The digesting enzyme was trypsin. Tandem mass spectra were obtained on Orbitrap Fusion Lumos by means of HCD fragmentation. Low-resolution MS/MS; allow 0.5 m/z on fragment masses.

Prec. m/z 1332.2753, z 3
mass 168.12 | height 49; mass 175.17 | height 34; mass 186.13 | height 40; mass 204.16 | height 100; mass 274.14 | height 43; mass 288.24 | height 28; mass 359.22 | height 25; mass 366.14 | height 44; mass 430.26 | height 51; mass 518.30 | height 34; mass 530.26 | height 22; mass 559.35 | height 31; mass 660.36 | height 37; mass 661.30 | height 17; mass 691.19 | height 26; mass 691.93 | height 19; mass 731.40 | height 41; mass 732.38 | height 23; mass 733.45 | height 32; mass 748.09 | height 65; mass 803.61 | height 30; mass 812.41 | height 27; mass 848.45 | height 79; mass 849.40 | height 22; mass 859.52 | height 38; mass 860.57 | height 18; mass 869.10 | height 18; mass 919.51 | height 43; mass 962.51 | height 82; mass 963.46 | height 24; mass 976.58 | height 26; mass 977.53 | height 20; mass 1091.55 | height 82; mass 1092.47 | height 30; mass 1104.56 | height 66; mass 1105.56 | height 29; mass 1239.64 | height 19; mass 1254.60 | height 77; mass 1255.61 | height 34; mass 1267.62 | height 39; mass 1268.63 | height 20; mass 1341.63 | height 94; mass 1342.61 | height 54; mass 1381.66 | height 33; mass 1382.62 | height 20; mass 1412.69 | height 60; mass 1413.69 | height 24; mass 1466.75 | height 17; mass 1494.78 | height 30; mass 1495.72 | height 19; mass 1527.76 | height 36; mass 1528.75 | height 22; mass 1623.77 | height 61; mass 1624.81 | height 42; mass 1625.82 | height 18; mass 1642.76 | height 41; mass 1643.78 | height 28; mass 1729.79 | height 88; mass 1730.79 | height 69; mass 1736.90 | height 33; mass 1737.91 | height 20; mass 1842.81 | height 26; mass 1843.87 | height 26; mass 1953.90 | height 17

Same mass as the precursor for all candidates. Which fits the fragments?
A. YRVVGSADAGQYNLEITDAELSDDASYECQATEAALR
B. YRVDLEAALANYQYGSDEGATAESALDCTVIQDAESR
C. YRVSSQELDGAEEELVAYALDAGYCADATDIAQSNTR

Option A.

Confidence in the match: confident
Ion assignments:
| m/z | ion |
|---|---|
| 1341.63 | y12 |
| 1729.79 | y16 |
| 962.51 | y9 |
| 1091.55 | y10 |
| 848.45 | b8 |
| 1254.60 | y11 |
| 1730.79 | y16 13C |
| 1104.56 | b11 |
| 748.09 | b14^2 |
| 1623.77 | b15 |
| 1412.69 | y13 |
| 1342.61 | y12 13C |
| 430.26 | y4 |
| 366.14 | y7^2 |
| 919.51 | b9 |
| 1624.81 | b15 13C |
| 731.40 | y7 |
| 1642.76 | y15 |
| 1267.62 | b12 |
| 859.52 | y8 |
| 660.36 | y6 |
| 1527.76 | y14 |
| 518.30 | b4 |
| 1255.61 | y11 13C |
| 175.17 | y1 |
| 1381.66 | b13 |
| 1736.90 | b16 |
| 733.45 | b7 |
| 559.35 | y5 |
| 1494.78 | b14 |
| 1092.47 | y10 13C |
| 1105.56 | b11 13C |
| 1643.78 | y15 13C |
| 288.24 | y2 |
| 812.41 | b15^2 |
| 1843.87 | y17 13C |
| 976.58 | b10 |
| 691.19 | b13^2 |
| 1842.81 | y17 |
| 359.22 | y3 |
| 1413.69 | y13 13C |
| 963.46 | y9 13C |
| 732.38 | y7 13C |
| 849.40 | b8 13C |
| 1528.75 | y14 13C |
| 1382.62 | b13 13C |
| 1737.91 | b16 13C |
| 977.53 | b10 13C |
| 1268.63 | b12 13C |
| 1239.64 | a12 |
| 1495.72 | b14 13C |
| 869.10 | b16^2 |
| 860.57 | y8 13C |
| 1953.90 | y18-H2O |
| 1466.75 | a14 |
| 661.30 | y6 13C |